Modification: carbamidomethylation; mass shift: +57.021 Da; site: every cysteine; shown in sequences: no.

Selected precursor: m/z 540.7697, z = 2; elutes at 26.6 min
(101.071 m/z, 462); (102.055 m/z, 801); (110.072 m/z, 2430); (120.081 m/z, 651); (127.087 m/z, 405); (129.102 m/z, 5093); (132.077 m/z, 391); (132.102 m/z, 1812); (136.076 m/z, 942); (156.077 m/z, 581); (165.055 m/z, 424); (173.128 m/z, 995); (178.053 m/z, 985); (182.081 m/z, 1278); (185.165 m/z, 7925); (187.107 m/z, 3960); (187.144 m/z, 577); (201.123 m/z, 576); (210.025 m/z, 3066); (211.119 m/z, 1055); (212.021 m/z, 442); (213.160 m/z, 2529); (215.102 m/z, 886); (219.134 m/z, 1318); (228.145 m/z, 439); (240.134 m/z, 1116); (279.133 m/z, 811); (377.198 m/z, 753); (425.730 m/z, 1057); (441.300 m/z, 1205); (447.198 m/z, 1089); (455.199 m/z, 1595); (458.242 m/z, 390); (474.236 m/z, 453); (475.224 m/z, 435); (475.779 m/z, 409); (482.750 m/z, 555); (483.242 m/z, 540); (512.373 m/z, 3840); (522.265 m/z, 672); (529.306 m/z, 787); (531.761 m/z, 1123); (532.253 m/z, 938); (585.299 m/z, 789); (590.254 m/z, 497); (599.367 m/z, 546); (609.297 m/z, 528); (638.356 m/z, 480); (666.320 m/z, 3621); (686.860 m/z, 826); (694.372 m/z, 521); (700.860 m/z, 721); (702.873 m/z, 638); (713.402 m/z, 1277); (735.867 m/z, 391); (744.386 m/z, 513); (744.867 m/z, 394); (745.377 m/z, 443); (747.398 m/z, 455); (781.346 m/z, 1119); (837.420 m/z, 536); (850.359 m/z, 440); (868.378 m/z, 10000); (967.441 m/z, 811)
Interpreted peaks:
182.081,y1
279.133,y2
522.265,y4
609.297,y5
666.320,y6
781.346,y7
868.378,y8
967.441,y9
213.160,b2
850.359,y8-H2O
475.224,y9-H2O²⁺
185.165,a2
531.761,precursor-H2O²⁺
532.253,precursor-NH3²⁺
136.076,immonium Y
Rank 1: LVSDGSSRPY
Certainty: confident, 99%
Modified residues: none
Intensity explained: 40%
Cleavages seen: 8 of 9
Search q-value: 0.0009
Organism: Homo sapiens
Order not fixed by the main ion series: S7-R8

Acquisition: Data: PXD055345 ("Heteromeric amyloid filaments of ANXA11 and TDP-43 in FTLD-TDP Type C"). Species sampled: Homo sapiens. Sample details: material: prefrontal cortex, sarkosyl-insoluble filament extract; clinical group: FTLD-TDP type C; extract: sarkosyl-insoluble, chymotrypsin digest; fraction: 1. The sample was digested using chymotrypsin. Acquisition: HCD on Q Exactive Plus.